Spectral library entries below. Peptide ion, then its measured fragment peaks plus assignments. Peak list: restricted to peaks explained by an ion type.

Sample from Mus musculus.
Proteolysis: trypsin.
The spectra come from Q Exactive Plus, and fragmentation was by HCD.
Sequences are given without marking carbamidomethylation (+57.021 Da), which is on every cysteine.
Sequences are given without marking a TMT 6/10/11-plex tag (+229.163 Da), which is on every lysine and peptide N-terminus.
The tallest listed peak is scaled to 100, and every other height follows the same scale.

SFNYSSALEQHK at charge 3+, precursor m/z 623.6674
101.071, 8 (Imm-Q);
102.055, 4 (Imm-E);
110.071, 71 (Imm-H);
120.081, 12 (Imm-F);
136.075, 45 (Imm-Y);
230.169, 100 (whole tag);
257.170, 18 (y2²⁺);
312.686, 13 (y3-NH3²⁺);
317.201, 8 (b1);
358.264, 4 (y1-H2O);
371.190, 6 (int. LEQ);
376.274, 72 (y1);
464.269, 7 (b2);
513.333, 30 (y2);
578.312, 31 (b3);
641.391, 8 (y3);
713.381, 4 (a4);
741.367, 9 (b4);
752.422, 4 (y4-H2O);
770.431, 8 (y4);
810.391, 6 (b5-H2O);
828.406, 7 (b5);
883.508, 4 (y5);
897.425, 13 (b6-H2O);
915.437, 11 (b6);
958.477, 4 (a7);
986.474, 16 (b7);
1228.591, 4 (b9)
Probability: 0.99

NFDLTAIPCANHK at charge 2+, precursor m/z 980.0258
110.071, 11 (Imm-H);
230.095, 2 (int. PC-CO);
230.169, 93 (whole tag);
252.108, 2 (int. NH);
258.090, 6 (int. PC);
316.217, 10 (a1);
329.126, 5 (int. PCA);
344.212, 41 (b1);
346.117, 1 (int. CAN);
376.274, 52 (y1);
443.169, 6 (int. PCAN);
463.285, 12 (a2);
478.251, 5 (y6²⁺);
491.279, 15 (b2);
495.321, 2 (y2-H2O);
513.333, 36 (y2);
580.227, 10 (int. PCANH);
589.280, 3 (b3-NH3);
606.306, 96 (b3);
610.348, 3 (y3-NH3);
627.375, 14 (y3);
691.395, 3 (a4);
698.412, 11 (y4);
719.390, 25 (b4);
792.444, 6 (a5);
802.428, 10 (b5-H2O);
820.437, 41 (b5);
858.441, 5 (y5);
863.479, 8 (a6);
873.463, 18 (b6-H2O);
891.473, 67 (b6);
938.468, 12 (y6-NH3);
955.494, 100 (y6);
971.020, 3 (p-H2O²⁺);
971.515, 11 (p-NH3²⁺);
976.561, 8 (a7);
986.546, 2 (b7-H2O);
987.537, 2 (b7-NH3);
1004.557, 49 (b7);
1068.577, 10 (y7);
1139.614, 8 (y8);
1240.663, 8 (y9);
1353.747, 9 (y10);
1446.718, 2 (b11);
1468.770, 3 (y11);
1583.776, 1 (b12);
1615.839, 2 (y12)
Probability: 0.99

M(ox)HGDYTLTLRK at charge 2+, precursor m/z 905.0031
110.071, 3 (Imm-H);
136.075, 1 (Imm-Y);
230.169, 26 (whole tag);
376.274, 10 (y1);
377.204, 4 (b1);
430.298, 1 (y5²⁺);
450.263, 4 (b2-CH4SO);
507.285, 1 (b3-CH4SO);
515.349, 1 (y2-NH3);
532.376, 1 (y2);
562.353, 6 (y7²⁺);
622.311, 14 (b4-CH4SO);
645.456, 2 (y3);
686.307, 2 (b4);
716.905, 5 (y10²⁺);
729.476, 2 (y4-NH3);
746.503, 1 (y4);
859.590, 2 (y5);
873.004, 100 (p-CH4SO²⁺);
895.997, 1 (p-H2O²⁺);
896.493, 4 (p-NH3²⁺);
960.637, 2 (y6);
1106.670, 2 (y7-NH3);
1123.697, 12 (y7);
1238.716, 1 (y8);
1239.723, 1 (y8 isotope);
1278.718, 1 (y9-NH3);
1295.745, 4 (y9);
1415.780, 1 (y10-NH3);
1432.803, 5 (y10)
Probability: 0.99

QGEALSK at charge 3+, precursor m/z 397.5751
102.055, 5 (Imm-E);
187.071, 1 (int. GE);
230.169, 23 (whole tag);
232.157, 4 (y2²⁺);
330.233, 5 (a1);
358.228, 16 (b1);
376.274, 37 (y1);
387.254, 3 (a2);
415.249, 24 (b2);
445.295, 3 (y2-H2O);
463.306, 100 (y2);
516.297, 22 (a3);
544.291, 80 (b3);
558.378, 3 (y3-H2O);
576.390, 7 (y3);
587.334, 16 (a4);
597.317, 1 (b4-H2O);
615.328, 50 (b4);
647.424, 1 (y4);
728.411, 1 (b5)
Probability: 0.99

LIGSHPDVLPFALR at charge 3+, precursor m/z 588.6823
110.071, 100 (Imm-H);
112.087, 3 (Imm-R-NH3);
120.081, 16 (Imm-F);
157.133, 4 (int. AL-CO);
158.092, 7 (y1-NH3);
175.118, 41 (y1);
183.149, 6 (int. LP-CO);
185.092, 11 (int. PD-CO);
185.128, 4 (int. AL);
211.143, 4 (int. LP);
213.086, 57 (int. PD);
213.159, 3 (int. VL);
217.133, 7 (int. PF-CO);
230.169, 63 (whole tag);
245.128, 8 (int. PF);
271.175, 5 (y2-NH3);
288.202, 3 (y2);
302.183, 3 (y5²⁺);
312.154, 37 (int. PDV);
315.258, 14 (a1);
316.164, 17 (int. PFA);
342.213, 4 (y3-NH3);
343.253, 34 (b1);
359.240, 3 (y3);
360.223, 3 (b5-H2O²⁺);
369.227, 9 (b5²⁺);
425.237, 3 (int. PDVL);
428.342, 3 (a2);
429.248, 5 (int. LPFA);
456.337, 14 (b2);
475.267, 39 (b7²⁺);
506.311, 7 (y4);
513.359, 22 (b3);
524.801, 9 (b8²⁺);
572.395, 17 (a4);
581.343, 6 (b9²⁺);
582.380, 12 (b4-H2O);
586.332, 8 (y5-NH3);
600.390, 49 (b4);
603.359, 58 (y5);
709.453, 19 (a5);
716.442, 17 (y6);
719.438, 4 (b5-H2O);
737.448, 14 (b5);
815.510, 21 (y7);
930.537, 14 (y8);
1027.589, 19 (y9)
Probability: 0.99